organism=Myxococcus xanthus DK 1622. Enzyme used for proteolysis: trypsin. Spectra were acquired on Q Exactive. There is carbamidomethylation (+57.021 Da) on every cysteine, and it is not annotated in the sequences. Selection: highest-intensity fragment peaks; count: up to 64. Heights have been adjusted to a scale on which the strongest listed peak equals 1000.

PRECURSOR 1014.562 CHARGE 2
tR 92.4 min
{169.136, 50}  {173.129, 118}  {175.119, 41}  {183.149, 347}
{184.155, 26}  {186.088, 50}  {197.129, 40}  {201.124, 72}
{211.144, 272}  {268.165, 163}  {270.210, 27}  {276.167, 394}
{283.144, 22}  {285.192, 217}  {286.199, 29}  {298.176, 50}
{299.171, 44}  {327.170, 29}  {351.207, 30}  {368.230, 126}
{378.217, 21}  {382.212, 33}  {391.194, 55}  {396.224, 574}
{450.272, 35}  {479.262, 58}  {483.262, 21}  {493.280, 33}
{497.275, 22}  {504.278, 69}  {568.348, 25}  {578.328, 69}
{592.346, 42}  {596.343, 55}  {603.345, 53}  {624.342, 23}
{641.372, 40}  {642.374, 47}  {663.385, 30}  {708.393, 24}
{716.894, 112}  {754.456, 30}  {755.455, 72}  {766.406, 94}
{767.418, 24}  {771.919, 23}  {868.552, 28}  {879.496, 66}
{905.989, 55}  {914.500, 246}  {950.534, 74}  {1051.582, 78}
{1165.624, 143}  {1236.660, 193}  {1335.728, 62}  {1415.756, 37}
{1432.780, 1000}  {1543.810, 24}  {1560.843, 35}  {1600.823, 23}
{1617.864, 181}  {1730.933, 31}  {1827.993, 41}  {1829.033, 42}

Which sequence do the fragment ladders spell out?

A neutral mass of 2027.109 Da follows from the precursor at m/z 1014.562 with charge 2+.

y-ion series, C-terminus onward, starting at 19.018 (water plus a proton):
y1 175.119: +156.101 = R
y2 276.167: +101.048 = T
y3 391.194: +115.027 = D
y4 504.278: +113.084 = L/I
y5 603.345: +99.067 = V
y6 766.406: +163.061 = Y
y7 879.496: +113.090 = L/I
y8 950.534: +71.038 = A
y9 1051.582: +101.048 = T
y10 1165.624: +114.042 = N
y11 1236.660: +71.036 = A
y12 1335.728: +99.068 = V
y13 1432.780: +97.052 = P
y14 1560.843: +128.063 = Q
y15 1617.864: +57.021 = G
y16 1730.933: +113.069 = L/I
y17 1827.993: +97.060 = P
Going from the last y ion to the whole peptide (MH+): 200.12 = a gap (could be L/I + S, or T + V, in either order)

b series read N-terminus first; origin at a proton (1.007):
b2 201.124: +200.117 = a gap (could be L/I + S, or T + V, in either order)
b3 298.176: +97.052 = P
b 596.343: +298.167 = a gap (residues unknown)

Reading, N- to C-terminus: [200.117 Da]PLGQPVANTALYVLDTR (unresolved stretches are given as masses). Each L may be isoleucine.

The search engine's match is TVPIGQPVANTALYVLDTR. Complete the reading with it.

- TV: calculated 200.116, observed 200.117
Calculated mass 2027.105 Da; observed 2027.109 Da.

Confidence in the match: 99%
Peak identities: 173.129 -> a2 | 175.119 -> y1 | 183.149 -> internal PI-CO | 186.088 -> internal GQ | 197.129 -> internal VP | 201.124 -> b2 | 211.144 -> internal PI | 268.165 -> internal PIG | 276.167 -> y2 | 298.176 -> b3 | 299.171 -> internal IGQ | 391.194 -> y3 | 396.224 -> internal PIGQ | 450.272 -> b5-H2O | 493.280 -> internal PIGQP | 504.278 -> y4 | 568.348 -> a6 | 578.328 -> b6-H2O | 592.346 -> internal PIGQPV | 596.343 -> b6 | 603.345 -> y5 | 716.894 -> y13++ | 766.406 -> y6 | 771.919 -> y14-H2O++ | 879.496 -> y7 | 905.989 -> y17-NH3++ | 914.500 -> y17++ | 950.534 -> y8 | 1051.582 -> y9 | 1165.624 -> y10 | 1236.660 -> y11 | 1335.728 -> y12 | 1415.756 -> y13-NH3 | 1432.780 -> y13 | 1543.810 -> y14-NH3 | 1560.843 -> y14 | 1600.823 -> y15-NH3 | 1617.864 -> y15 | 1730.933 -> y16 | 1827.993 -> y17